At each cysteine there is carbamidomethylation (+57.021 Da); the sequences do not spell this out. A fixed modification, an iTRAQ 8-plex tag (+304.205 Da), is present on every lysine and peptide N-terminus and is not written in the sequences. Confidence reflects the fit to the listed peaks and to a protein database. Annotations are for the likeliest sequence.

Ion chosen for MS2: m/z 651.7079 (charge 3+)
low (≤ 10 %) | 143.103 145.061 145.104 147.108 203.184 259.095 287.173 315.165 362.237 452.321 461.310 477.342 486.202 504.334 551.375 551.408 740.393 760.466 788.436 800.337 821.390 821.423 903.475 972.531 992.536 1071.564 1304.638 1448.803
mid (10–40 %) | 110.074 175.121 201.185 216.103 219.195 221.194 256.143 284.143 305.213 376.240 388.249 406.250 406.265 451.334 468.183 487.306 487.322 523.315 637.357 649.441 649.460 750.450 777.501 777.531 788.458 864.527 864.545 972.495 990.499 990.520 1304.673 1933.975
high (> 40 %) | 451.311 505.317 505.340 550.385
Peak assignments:
y1 451.311
y2 550.385
y3 649.460
y5 777.501
y6 864.545
y11 1448.803
b1 406.265
b4 788.458
b5 903.475
b6 990.520
b10 1304.673
b2-H2O 487.322
b6-H2O 972.495
b7-H2O 1071.564
a2 477.342
a4 760.466
VSGA internal 315.165
intact tag 305.213
Match: TVPWN[+0.9840]SVSGAVVK
Conf.: secure
Mods: deamidation on N5; Molecular formula: C75[13C]14H145N21[15N]2O25; Monoisotopic mass: 1952.1192 Da; Precursor error: -8.9 ppm; Matched intensity: 37%; Cleavages seen: 10 of 12; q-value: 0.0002; Measured neutral mass: 1952.102 Da; Order not fixed by the main ion series: P3-W4, G9-A10

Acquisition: Taxon: Arachis hypogaea. Sample details: run type: fraction series; material: shell; extract: high-pH reversed-phase peptide fraction; itraq channels: mixed treatment conditions. Proteins were proteolysed with trypsin. Source instrument: TripleTOF 5600.